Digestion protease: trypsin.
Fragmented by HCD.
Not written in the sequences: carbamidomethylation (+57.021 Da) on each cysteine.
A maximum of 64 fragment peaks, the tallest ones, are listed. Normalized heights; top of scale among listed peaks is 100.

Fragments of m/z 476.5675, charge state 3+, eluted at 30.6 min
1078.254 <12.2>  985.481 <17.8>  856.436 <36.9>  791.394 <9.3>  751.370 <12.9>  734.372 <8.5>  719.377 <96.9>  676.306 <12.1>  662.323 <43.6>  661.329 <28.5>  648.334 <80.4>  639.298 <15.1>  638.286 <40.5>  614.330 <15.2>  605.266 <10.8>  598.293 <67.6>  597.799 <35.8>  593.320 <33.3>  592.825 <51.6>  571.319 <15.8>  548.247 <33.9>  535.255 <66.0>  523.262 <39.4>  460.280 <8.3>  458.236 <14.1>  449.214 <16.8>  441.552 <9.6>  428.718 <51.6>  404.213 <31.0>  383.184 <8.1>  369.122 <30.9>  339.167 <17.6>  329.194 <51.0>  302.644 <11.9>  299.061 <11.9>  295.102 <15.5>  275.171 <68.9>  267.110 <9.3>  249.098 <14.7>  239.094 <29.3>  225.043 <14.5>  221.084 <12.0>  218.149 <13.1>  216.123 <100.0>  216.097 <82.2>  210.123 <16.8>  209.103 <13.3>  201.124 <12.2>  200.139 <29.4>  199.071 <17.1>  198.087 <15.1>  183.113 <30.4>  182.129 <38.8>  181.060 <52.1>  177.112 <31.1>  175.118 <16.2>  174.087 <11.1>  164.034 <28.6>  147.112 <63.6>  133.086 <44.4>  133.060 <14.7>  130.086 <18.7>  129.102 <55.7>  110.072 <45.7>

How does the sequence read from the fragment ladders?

Neutral mass 1426.681 Da (precursor m/z 476.5675, 3+).

y ions read from the C-terminal end; the starting point is water plus a proton (19.018):
y1 147.112: +128.094 = K
y2 218.149: +71.037 = A
y3 275.171: +57.022 = G
y4 404.213: +129.042 = E
y5 535.255: +131.042 = M
y6 648.334: +113.079 = L/I
y7 719.377: +71.043 = A
y8 856.436: +137.059 = H
y9 985.481: +129.045 = E
Spacing between the final y ion and MH+: 442.21 = a stretch of undetermined residues

These singly charged ions give only part of the sequence: {442.21}EHALMEGAK. Mass does not tell L from I, so L stands for either.

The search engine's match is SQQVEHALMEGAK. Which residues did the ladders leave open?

The gap of 442.21 is SQQV, calculated 442.218.
The peptide's calculated mass is 1426.687 Da.

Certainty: secure, 99%
Explained peaks: {"719.377": "y7", "216.097": "b2", "648.334": "y6", "275.171": "y3", "598.293": "y11-NH3++", "535.255": "y5", "147.112": "y1", "129.102": "y1-H2O", "428.718": "y8++", "110.072": "immonium H", "662.323": "y12-NH3++", "856.436": "y8", "597.799": "y11-H2O++", "404.213": "y4", "200.139": "y2-H2O", "130.086": "y1-NH3", "985.481": "y9", "199.071": "b2-NH3", "198.087": "b2-H2O", "249.098": "internal EH-H2O", "209.103": "internal HA", "218.149": "y2", "201.124": "y2-NH3", "267.110": "internal EH"}